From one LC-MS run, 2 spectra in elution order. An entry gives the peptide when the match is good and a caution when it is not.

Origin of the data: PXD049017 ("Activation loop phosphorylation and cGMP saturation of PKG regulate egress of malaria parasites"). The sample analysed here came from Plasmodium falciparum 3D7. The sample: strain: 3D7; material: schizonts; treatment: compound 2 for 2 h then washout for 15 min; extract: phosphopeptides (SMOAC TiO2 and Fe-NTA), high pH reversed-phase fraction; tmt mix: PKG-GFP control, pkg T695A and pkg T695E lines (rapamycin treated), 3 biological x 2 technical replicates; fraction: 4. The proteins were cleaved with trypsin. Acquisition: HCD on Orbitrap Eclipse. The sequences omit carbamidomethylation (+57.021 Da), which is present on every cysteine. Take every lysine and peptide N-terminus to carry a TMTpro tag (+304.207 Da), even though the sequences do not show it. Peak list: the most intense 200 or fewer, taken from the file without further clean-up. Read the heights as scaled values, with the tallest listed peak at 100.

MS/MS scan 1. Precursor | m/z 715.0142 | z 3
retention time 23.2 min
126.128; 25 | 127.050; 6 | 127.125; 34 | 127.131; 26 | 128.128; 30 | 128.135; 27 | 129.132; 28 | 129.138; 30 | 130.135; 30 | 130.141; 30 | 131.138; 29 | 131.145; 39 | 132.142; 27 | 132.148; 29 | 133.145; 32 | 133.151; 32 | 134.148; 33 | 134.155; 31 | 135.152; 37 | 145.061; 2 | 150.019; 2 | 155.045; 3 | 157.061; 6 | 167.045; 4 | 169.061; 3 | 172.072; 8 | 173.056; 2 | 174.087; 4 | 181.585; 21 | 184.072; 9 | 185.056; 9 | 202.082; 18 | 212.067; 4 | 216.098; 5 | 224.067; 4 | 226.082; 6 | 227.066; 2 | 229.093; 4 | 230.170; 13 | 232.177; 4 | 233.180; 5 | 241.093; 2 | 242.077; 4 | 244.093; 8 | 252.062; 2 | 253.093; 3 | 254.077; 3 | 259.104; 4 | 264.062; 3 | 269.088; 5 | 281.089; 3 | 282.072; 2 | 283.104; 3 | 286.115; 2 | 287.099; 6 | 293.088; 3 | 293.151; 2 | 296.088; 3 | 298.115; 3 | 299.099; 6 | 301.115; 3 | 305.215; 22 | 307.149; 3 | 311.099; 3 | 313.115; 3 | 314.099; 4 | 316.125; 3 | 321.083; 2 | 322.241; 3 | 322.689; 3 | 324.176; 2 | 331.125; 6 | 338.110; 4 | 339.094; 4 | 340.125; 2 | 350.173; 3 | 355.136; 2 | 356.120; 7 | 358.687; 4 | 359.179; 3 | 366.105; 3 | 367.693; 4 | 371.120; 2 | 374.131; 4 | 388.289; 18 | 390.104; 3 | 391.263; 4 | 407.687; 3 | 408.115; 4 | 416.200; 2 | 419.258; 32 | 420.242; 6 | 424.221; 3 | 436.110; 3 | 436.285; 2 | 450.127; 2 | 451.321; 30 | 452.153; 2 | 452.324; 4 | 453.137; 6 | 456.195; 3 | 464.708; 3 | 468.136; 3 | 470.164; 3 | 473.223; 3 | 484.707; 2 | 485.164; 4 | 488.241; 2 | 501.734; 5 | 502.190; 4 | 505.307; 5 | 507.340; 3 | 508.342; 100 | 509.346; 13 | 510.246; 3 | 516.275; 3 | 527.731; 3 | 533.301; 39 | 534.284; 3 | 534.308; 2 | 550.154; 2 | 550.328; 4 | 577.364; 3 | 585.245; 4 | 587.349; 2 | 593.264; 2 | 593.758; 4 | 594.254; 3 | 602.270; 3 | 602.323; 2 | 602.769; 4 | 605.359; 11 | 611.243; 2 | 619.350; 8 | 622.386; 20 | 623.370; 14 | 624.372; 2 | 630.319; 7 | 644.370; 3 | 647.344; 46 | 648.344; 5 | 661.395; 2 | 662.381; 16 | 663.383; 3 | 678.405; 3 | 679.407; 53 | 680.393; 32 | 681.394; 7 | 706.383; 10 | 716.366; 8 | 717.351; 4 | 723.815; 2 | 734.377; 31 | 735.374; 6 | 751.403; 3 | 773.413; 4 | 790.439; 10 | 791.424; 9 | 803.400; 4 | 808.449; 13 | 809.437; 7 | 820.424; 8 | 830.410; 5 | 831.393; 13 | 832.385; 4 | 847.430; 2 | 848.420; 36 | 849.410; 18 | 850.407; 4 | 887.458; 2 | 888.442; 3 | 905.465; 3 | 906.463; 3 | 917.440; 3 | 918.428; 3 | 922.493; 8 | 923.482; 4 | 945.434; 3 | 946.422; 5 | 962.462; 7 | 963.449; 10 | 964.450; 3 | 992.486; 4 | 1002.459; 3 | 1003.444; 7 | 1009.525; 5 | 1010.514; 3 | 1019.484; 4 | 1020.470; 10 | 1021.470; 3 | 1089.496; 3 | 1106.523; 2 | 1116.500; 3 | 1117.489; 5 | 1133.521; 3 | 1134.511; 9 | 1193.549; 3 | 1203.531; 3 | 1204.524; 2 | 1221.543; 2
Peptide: NNNSNN[+0.9840]GNSNEGNGK
How sure: leaning
Lower-ranked matches: NNNSN[+0.9840]NGNSNEGNGK, doubtful
Protein match: Sodium-dependent phosphate transporter (PiT, Q7YUD6) | Measured neutral mass: 2142.021 Da
Assigned peaks under the best match: 126.128 -> tag reporter | 127.125 -> tag reporter | 127.131 -> tag reporter | 128.128 -> tag reporter | 128.135 -> tag reporter | 129.132 -> tag reporter | 129.138 -> tag reporter | 130.135 -> tag reporter | 130.141 -> tag reporter | 131.138 -> tag reporter | 131.145 -> tag reporter | 132.142 -> tag reporter | 132.148 -> tag reporter | 133.145 -> tag reporter | 133.151 -> tag reporter | 134.148 -> tag reporter | 134.155 -> tag reporter | 135.152 -> tag reporter | 145.061 -> int. N[+0.9840]G-CO | 172.072 -> int. GN | 173.056 -> int. N[+0.9840]G | 174.087 -> int. NS-CO | 184.072 -> int. NS-H2O | 202.082 -> int. NS | 216.098 -> int. NE-CO | 226.082 -> int. NE-H2O | 229.093 -> int. NN | 241.093 -> int. GNS-H2O | 244.093 -> int. NE | 259.104 -> int. GNS | 283.104 -> int. NEG-H2O | 287.099 -> int. NN[+0.9840]G | 298.115 -> int. NNS-H2O | 301.115 -> int. NEG | 305.215 -> tag ion | 313.115 -> int. SNE-H2O | 316.125 -> int. NNS | 331.125 -> int. SNE | 374.131 -> int. SNN[+0.9840]G | 391.263 -> a1 | 419.258 -> b1 | 451.321 -> y1 | 452.324 -> y1 isotope | 505.307 -> a2 | 508.342 -> y2 | 509.346 -> y2 isotope | 516.275 -> b2-NH3 | 533.301 -> b2 | 534.308 -> b2 isotope | 605.359 -> y3-NH3 | 619.350 -> a3 | 622.386 -> y3 | 630.319 -> b3-NH3 | 647.344 -> b3 | 648.344 -> b3 isotope | 661.395 -> y4-H2O | 662.381 -> y4-NH3 | 663.383 -> y4-NH3 isotope | 679.407 -> y4 | 706.383 -> a4 | 717.351 -> b4-NH3 | 734.377 -> b4 | 735.374 -> b4 isotope | 790.439 -> y5-H2O | 791.424 -> y5-NH3 | 808.449 -> y5 | 820.424 -> a5 | 830.410 -> b5-H2O | 831.393 -> b5-NH3 | 848.420 -> b5 | 905.465 -> y6-NH3 | 906.463 -> y6-NH3 isotope | 922.493 -> y6 | 945.434 -> b6-H2O | 946.422 -> b6-NH3 | 963.449 -> b6 | 964.450 -> b6 isotope | 1002.459 -> b7-H2O | 1003.444 -> b7-NH3 | 1009.525 -> y7 | 1020.470 -> b7 | 1021.470 -> b7 isotope | 1106.523 -> a8 | 1116.500 -> b8-H2O | 1117.489 -> b8-NH3 | 1134.511 -> b8 | 1193.549 -> a9 | 1203.531 -> b9-H2O | 1204.524 -> b9-H2O isotope | 1221.543 -> b9

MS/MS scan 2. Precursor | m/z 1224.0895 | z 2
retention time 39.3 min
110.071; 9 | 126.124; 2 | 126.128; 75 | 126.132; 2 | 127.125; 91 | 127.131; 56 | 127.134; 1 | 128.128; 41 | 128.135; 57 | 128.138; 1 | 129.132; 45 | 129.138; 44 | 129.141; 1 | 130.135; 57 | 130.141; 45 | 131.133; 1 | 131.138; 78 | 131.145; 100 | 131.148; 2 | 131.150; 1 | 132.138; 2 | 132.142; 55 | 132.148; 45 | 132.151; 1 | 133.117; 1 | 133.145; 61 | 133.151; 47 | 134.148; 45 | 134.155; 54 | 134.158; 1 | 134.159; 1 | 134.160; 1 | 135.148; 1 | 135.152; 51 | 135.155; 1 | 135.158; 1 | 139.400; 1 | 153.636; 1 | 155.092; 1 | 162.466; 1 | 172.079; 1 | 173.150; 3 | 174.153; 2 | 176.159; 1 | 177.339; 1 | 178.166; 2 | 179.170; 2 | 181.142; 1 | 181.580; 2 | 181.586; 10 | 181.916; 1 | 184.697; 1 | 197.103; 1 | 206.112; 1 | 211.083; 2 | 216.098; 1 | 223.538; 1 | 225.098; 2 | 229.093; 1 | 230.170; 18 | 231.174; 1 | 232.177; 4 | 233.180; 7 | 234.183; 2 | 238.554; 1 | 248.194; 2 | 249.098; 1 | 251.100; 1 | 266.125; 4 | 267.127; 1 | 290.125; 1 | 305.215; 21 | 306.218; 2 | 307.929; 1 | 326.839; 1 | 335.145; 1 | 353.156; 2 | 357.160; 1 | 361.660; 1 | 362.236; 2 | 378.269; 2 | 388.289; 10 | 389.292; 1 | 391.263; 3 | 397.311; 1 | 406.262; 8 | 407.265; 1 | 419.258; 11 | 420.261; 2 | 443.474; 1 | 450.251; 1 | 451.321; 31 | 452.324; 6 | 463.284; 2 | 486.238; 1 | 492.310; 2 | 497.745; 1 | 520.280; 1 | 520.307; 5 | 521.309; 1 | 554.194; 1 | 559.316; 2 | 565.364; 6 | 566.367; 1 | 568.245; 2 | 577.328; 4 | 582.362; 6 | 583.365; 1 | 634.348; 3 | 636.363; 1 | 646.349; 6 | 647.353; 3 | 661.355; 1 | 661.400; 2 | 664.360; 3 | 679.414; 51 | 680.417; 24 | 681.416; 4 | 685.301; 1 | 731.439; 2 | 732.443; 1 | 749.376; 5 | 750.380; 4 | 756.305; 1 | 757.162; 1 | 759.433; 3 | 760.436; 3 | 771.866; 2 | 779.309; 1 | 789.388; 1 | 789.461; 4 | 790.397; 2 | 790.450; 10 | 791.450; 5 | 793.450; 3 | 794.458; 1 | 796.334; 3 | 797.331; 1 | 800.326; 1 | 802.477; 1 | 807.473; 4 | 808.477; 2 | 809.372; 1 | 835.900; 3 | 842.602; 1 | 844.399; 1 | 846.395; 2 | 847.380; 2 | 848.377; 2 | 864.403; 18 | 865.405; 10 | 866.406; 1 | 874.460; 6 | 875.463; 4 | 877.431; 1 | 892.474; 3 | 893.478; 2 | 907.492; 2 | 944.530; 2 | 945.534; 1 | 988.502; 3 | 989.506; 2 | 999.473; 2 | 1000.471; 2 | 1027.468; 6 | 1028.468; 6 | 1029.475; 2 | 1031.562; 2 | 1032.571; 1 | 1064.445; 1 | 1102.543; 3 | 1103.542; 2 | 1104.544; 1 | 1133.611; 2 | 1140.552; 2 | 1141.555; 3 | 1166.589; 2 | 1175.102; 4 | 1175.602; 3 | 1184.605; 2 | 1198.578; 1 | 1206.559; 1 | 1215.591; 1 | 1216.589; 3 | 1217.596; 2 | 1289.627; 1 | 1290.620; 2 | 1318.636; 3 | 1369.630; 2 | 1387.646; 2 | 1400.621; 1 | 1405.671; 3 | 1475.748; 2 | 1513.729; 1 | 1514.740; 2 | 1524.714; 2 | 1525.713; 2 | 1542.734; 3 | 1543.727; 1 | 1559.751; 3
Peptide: TGGGS[+79.9663]LDNNNTSHQPMK selected as M+1
How sure: leaning
Lower-ranked matches: TGGGSLDNNNT[+79.9663]SHQPMK selected as M+1, doubtful
Protein match: Chromodomain-helicase-DNA-binding protein 1 homolog, putative (PF3D7_1023900, Q8IJG6) | Measured neutral mass: 2446.164 Da (M+1 peak)
Assigned peaks under the best match: 110.071 -> H immonium | 126.124 -> tag reporter | 126.128 -> tag reporter | 126.132 -> tag reporter | 127.125 -> tag reporter | 127.131 -> tag reporter | 127.134 -> tag reporter | 128.128 -> tag reporter | 128.135 -> tag reporter | 128.138 -> tag reporter | 129.132 -> tag reporter | 129.138 -> tag reporter | 129.141 -> tag reporter | 130.135 -> tag reporter | 130.141 -> tag reporter | 131.133 -> tag reporter | 131.138 -> tag reporter | 131.145 -> tag reporter | 131.148 -> tag reporter | 131.150 -> tag reporter | 132.138 -> tag reporter | 132.142 -> tag reporter | 132.148 -> tag reporter | 132.151 -> tag reporter | 133.145 -> tag reporter | 133.151 -> tag reporter | 134.148 -> tag reporter | 134.155 -> tag reporter | 134.158 -> tag reporter | 134.159 -> tag reporter | 134.160 -> tag reporter | 135.148 -> tag reporter | 135.152 -> tag reporter | 135.155 -> tag reporter | 135.158 -> tag reporter | 305.215 -> tag ion | 306.218 -> tag ion isotope | 335.145 -> int. SHQ-H2O | 353.156 -> int. SHQ | 357.160 -> int. QPM | 378.269 -> a1 | 406.262 -> b1 | 407.265 -> b1 isotope | 451.321 -> y1 | 452.324 -> y1 isotope | 463.284 -> b2 | 492.310 -> a3 | 520.307 -> b3 | 521.309 -> b3 isotope | 559.316 -> b4-H2O | 577.328 -> b4 | 582.362 -> y2 | 583.365 -> y2 isotope | 646.349 -> b5-H3PO4 | 647.353 -> b5-H3PO4 isotope | 661.400 -> y3-H2O | 679.414 -> y3 | 680.417 -> y3 isotope | 681.416 -> y3 2nd isotope | 759.433 -> b6-H3PO4 | 760.436 -> b6-H3PO4 isotope | 789.461 -> y4-H2O | 790.450 -> y4-NH3 | 791.450 -> y4-NH3 isotope | 807.473 -> y4 | 808.477 -> y4 isotope | 874.460 -> b7-H3PO4 | 875.463 -> b7-H3PO4 isotope | 944.530 -> y5 | 945.534 -> y5 isotope | 988.502 -> b8-H3PO4 | 989.506 -> b8-H3PO4 isotope | 1031.562 -> y6 | 1032.571 -> y6 isotope | 1102.543 -> b9-H3PO4 | 1103.542 -> b9-H3PO4 isotope | 1104.544 -> b9-H3PO4 2nd isotope | 1216.589 -> b10-H3PO4 | 1217.596 -> b10-H3PO4 isotope